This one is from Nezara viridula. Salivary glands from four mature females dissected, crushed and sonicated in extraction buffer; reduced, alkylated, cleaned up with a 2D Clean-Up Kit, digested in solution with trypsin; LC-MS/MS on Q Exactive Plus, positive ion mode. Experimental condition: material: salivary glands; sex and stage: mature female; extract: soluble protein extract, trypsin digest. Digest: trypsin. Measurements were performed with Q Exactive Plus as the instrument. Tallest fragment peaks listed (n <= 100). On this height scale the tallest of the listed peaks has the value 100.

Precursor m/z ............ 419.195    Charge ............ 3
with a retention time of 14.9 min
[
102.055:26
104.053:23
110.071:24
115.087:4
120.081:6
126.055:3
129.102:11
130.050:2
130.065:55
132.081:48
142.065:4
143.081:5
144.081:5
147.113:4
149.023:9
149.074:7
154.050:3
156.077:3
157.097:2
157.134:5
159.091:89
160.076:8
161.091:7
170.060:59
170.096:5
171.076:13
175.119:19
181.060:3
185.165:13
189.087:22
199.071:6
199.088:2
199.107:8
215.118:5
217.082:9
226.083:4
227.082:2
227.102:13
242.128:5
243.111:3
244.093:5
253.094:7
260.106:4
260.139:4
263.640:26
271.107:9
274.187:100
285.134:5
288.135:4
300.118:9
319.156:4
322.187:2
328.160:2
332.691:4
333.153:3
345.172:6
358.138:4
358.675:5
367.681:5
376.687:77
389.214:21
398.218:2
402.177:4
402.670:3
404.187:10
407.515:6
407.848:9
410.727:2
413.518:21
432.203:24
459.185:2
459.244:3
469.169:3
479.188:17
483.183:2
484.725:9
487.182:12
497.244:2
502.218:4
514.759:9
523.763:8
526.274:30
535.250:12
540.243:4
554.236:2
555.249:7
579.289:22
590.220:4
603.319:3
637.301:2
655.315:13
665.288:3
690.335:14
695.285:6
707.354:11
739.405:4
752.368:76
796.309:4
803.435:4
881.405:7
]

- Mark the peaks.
  175.119 (y1 +R); 274.187 (y2 +V); 389.214 (y3 +D); 526.274 (y4 +H); 263.640 (y4(2+)); 655.315 (y5 +E); 328.160 (y5(2+)); 752.368 (y6 +P); 376.687 (y6(2+)); 881.405 (y7 +E); 484.725 (y8(2+) +S); 535.250 (y9(2+) +T); 288.135 (b2 +WT); 637.301 (y5-18); 319.156 (y5-18(2+)); 367.681 (y6-18(2+)); 432.203 (y7-18(2+)); 260.139 (a2); 413.518 (prec-17(3+)); 161.091 (int. TS-28); 171.076 (int. TS-18); 189.087 (int. TS); 199.071 (int. SE-18); 199.107 (int. EP-28); 217.082 (int. SE); 227.102 (int. EP); 253.094 (int. HD); 479.188 (int. PEHD); 102.055 (imm(E)); 110.071 (imm(H)); 159.091 (imm(W))

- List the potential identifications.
  WTSEPEHDVR
ID confidence: firm

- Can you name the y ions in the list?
  y1, y2, y3, y4, y5, y6, y7, y8 and y9.